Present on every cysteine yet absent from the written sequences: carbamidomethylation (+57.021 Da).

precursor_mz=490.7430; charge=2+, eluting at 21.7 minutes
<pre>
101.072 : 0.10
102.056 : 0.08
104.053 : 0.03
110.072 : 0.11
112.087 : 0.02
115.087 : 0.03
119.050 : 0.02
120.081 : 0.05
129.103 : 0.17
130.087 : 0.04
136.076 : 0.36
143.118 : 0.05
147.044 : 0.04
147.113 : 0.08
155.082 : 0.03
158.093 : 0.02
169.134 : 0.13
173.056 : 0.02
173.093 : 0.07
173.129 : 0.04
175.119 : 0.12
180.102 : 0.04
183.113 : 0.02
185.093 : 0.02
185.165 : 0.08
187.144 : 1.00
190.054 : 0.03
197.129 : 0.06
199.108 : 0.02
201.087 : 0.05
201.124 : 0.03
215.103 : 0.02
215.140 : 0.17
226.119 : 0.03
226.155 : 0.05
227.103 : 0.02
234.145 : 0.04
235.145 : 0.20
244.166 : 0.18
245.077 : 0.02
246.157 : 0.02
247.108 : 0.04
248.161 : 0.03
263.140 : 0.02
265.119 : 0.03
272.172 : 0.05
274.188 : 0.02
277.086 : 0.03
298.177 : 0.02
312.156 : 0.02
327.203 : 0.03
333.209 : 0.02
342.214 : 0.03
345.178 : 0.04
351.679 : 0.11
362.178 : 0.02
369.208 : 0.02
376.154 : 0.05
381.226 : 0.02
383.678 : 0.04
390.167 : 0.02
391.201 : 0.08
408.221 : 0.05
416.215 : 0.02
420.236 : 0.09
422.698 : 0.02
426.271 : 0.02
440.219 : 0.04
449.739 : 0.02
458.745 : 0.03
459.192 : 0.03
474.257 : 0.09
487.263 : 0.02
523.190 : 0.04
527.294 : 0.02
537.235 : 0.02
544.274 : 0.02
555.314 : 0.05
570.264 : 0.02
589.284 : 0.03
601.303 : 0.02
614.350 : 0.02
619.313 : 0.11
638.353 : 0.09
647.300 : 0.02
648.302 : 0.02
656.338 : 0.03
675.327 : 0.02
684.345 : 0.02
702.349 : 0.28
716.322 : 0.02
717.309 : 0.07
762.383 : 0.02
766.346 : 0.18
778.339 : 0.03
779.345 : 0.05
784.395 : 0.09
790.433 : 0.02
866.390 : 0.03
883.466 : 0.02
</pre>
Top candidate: TLM(ox)EVM(ox)PK
Est. probability: 0.99
Competing matches: nothing close
Mods: oxidation on M3 and oxidation on M6 | Error: -0.4 ppm | Share of listed intensity explained: 49% | Bonds covered: 6 of 7 | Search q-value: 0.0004 | Protein match: Cytoplasmic FMR1-interacting protein 1 (Cyfip1, Q7TMB8) | Organism: Mus musculus
Ions assigned: y1 at 147.113, y2 at 244.166, y3 at 391.201, y5 at 619.313, y6 at 766.346, y6(2+) at 383.678, y7(2+) at 440.219, b2 at 215.140, b3 at 362.178, y1-18 at 129.103, y1-17 at 130.087, y2-18 at 226.155, y3-64 at 327.203, y4-64 at 426.271, y5-64 at 555.314, y5-18 at 601.303, y6-64 at 702.349, y6-64(2+) at 351.679, y7-64(2+) at 408.221, b2-18 at 197.129, b3-64 at 298.177, a2 at 187.144, parent-64(2+) at 458.745, internal M(ox)EV at 376.154, internal LM(ox)E at 390.167, internal M(ox)EVM(ox) at 523.190, Imm-E at 102.056, Imm-M at 104.053

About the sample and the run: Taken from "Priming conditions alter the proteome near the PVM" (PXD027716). The biological source of the sample is Mus musculus. Conditions of this sample: strain: T. gondii ME49 expressing GFP and luciferase; material: bone marrow-derived dendritic cells; treatment: Toxoplasma gondii infection; time: 2 h post-infection. The proteins were cleaved with trypsin. Mass spectrometer Q Exactive HF, fragmentation HCD.